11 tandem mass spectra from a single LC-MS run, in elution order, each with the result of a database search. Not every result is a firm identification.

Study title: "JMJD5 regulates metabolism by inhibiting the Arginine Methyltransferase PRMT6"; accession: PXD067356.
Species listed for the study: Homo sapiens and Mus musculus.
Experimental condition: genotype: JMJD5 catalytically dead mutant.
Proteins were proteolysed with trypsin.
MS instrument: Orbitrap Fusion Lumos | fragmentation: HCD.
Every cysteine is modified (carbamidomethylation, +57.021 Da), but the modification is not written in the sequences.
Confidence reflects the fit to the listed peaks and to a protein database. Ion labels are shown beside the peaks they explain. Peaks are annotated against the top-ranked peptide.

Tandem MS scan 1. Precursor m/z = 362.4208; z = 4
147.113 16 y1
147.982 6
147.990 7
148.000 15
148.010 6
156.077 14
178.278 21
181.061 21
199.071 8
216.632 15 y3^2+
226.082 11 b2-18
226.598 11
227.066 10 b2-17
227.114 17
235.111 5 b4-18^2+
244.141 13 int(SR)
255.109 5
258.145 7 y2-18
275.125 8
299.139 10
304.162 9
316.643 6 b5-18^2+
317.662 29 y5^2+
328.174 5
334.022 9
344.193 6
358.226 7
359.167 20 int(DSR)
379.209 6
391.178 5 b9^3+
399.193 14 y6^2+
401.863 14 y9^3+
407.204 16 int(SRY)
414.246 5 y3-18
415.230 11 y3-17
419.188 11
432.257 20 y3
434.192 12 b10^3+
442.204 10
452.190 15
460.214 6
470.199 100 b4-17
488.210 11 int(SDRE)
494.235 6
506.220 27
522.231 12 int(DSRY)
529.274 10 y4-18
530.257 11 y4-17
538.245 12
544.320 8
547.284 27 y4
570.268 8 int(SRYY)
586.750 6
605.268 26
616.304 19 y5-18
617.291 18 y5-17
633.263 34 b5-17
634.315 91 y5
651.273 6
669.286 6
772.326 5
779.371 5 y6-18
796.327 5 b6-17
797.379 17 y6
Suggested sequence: QDSRYYSDREK
Conf.: 99%
Runners-up: none in contention

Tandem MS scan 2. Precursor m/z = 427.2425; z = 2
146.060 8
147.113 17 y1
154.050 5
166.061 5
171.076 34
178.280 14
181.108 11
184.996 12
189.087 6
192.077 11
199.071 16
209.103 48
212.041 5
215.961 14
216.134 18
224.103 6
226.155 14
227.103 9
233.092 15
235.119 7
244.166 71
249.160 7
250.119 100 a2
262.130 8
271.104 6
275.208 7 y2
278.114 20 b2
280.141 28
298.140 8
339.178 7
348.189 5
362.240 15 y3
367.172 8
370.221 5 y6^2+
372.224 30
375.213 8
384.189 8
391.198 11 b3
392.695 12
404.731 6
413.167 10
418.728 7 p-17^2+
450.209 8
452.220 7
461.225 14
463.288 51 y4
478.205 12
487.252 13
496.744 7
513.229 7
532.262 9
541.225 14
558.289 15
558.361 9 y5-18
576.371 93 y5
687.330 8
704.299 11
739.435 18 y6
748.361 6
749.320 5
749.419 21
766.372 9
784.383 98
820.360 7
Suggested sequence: NYLTSKK
Conf.: 99%
Runners-up: none in contention

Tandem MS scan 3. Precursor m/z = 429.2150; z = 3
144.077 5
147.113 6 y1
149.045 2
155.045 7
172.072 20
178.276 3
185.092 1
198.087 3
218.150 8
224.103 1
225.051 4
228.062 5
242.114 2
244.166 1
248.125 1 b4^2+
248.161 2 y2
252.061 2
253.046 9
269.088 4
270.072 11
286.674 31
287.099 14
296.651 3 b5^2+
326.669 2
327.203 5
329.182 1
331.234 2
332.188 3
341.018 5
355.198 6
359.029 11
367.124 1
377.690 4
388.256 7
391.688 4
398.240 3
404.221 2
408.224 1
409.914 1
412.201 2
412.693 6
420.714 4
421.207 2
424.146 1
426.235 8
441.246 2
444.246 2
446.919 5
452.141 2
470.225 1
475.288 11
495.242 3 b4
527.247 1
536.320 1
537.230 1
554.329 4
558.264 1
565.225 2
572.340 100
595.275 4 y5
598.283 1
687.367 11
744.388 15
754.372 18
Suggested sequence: SHRNPVSMETK
Conf.: 90%
Runners-up: none in contention
Looks chimeric with: NGDPSGLAK (2+), giving 172.072 (b2); 218.150 (y2); 287.099 (b3); 331.234 (y3); 388.256 (y4); 475.288 (y5); 572.340 (y6); 687.367 (y7); 744.388 (y8)

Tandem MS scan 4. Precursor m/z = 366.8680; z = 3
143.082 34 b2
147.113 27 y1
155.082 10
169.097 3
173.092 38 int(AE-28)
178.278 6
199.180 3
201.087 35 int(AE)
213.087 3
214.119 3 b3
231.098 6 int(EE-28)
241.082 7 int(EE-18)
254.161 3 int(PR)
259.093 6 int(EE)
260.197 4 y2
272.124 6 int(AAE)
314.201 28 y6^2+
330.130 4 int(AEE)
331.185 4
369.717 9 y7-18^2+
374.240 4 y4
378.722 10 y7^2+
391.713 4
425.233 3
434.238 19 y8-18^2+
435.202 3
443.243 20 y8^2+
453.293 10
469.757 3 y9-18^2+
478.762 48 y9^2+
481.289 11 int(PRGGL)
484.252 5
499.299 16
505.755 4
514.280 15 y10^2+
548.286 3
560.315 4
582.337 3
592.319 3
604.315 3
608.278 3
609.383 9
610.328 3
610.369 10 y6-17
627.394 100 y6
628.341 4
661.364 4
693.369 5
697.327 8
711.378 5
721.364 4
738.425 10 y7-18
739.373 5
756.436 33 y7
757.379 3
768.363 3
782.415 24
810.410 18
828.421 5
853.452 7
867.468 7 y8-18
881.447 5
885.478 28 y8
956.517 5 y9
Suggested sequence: AAAEEPRGGLK
Conf.: 99%
Runners-up: none in contention

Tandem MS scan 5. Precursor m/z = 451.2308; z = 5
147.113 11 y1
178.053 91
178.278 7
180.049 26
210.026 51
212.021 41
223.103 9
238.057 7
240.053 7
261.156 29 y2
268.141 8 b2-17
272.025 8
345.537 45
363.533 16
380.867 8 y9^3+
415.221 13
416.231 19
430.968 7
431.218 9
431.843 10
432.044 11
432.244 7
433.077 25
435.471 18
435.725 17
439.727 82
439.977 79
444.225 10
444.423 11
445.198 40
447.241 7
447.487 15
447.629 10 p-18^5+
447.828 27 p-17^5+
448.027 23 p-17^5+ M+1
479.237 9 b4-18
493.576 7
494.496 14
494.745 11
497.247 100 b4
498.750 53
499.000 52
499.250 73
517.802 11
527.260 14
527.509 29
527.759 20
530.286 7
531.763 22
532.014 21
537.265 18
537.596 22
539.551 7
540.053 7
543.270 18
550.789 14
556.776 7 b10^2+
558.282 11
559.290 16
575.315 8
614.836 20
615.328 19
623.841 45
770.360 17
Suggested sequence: QRPDGRSVSESLRRDHDNK
Conf.: 60%
Runners-up: something unlisted 40%

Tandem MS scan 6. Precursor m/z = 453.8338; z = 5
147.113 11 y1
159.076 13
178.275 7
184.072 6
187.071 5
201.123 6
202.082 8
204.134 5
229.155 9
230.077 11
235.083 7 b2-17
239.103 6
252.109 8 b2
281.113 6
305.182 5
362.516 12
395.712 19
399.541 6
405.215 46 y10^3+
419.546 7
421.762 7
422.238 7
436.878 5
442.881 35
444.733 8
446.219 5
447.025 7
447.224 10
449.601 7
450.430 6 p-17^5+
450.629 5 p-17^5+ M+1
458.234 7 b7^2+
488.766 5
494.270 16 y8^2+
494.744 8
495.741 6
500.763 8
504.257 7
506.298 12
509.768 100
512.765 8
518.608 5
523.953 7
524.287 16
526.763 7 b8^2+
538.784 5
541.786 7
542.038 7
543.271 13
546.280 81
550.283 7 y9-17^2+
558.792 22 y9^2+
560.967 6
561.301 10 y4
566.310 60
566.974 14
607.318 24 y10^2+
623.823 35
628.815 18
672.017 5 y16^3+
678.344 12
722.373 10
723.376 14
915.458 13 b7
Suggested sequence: NHVFRFNHPEQARAEREK
Conf.: 90%
Runners-up: none in contention

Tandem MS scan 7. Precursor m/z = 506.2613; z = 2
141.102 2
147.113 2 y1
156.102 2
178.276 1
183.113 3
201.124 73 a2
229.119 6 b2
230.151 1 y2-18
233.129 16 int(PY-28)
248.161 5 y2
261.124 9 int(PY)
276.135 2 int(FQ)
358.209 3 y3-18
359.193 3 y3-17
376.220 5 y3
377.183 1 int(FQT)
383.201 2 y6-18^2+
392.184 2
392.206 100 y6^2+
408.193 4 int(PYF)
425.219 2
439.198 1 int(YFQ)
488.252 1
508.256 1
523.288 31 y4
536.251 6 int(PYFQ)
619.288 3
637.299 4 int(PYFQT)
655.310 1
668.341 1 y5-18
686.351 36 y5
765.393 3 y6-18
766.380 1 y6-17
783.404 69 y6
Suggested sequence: DIPYFQTK
Conf.: 99%
Runners-up: none in contention

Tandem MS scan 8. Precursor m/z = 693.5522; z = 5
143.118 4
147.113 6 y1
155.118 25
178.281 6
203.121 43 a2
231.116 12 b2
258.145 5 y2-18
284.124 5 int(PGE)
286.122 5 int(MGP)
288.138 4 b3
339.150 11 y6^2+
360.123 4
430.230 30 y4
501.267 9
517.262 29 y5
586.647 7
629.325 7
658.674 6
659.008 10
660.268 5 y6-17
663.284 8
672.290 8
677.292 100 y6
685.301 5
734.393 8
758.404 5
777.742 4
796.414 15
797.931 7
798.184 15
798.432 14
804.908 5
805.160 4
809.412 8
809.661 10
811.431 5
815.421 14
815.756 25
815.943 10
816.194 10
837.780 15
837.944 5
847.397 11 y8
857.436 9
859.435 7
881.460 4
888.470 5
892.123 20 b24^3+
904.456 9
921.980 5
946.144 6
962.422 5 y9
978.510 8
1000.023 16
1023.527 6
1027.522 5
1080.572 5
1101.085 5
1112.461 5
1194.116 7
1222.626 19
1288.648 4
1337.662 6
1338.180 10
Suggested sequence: VMGPMLDAATRKPIWRHEILDADGICSPGEK
Conf.: 90%
Runners-up: none in contention

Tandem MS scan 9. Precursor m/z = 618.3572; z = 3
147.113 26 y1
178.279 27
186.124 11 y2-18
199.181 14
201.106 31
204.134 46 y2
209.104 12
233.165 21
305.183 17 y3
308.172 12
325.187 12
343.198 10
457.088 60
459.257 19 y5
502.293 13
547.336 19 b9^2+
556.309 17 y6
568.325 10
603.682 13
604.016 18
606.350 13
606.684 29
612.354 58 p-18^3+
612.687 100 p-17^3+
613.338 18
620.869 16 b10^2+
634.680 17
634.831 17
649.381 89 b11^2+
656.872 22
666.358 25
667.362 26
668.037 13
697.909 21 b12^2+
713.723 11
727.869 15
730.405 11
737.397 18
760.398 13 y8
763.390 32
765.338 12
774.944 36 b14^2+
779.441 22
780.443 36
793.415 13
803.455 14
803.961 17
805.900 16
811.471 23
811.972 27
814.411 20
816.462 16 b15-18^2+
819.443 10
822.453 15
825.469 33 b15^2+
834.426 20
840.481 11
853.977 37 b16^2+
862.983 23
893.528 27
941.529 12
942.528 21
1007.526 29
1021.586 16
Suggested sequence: RTPWRGILLFGPPGTGK
Conf.: 90%
Runners-up: none in contention

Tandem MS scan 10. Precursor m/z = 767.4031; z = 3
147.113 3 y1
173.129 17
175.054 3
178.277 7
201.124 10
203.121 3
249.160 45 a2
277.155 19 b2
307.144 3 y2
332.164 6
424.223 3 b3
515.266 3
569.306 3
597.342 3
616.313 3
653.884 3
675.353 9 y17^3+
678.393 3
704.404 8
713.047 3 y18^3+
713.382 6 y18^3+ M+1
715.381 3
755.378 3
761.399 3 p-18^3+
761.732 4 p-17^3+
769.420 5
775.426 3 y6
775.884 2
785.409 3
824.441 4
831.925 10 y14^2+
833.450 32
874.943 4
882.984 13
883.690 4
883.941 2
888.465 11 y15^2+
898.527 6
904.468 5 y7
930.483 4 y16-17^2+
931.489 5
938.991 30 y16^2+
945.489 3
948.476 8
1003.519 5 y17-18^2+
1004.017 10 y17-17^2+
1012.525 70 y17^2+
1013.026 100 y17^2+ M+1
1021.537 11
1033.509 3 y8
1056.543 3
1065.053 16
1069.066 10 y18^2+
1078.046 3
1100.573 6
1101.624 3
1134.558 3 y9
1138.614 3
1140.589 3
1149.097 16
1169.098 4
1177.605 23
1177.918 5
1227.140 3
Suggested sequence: YLFTLIRAGMTEEAQRLCK
Conf.: 99%
Runners-up: none in contention

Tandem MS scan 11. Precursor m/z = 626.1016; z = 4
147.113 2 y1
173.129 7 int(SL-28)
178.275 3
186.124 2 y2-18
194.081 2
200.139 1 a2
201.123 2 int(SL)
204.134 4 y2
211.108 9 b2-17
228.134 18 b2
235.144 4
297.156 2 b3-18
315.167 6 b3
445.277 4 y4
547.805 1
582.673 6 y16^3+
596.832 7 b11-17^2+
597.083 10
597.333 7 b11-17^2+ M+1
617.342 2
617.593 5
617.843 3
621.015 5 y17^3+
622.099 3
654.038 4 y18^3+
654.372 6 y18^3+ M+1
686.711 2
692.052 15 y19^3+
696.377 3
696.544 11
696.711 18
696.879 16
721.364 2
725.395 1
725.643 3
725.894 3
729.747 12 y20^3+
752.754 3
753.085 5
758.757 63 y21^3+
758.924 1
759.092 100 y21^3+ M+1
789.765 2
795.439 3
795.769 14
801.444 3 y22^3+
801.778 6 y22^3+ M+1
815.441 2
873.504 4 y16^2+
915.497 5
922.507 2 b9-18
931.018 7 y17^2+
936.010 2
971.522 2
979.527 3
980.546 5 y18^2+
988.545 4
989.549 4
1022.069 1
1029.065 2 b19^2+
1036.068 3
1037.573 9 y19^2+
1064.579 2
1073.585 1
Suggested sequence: VQSLNVDAIIRGGLTRFTDQLGK
Conf.: 90%
Runners-up: none in contention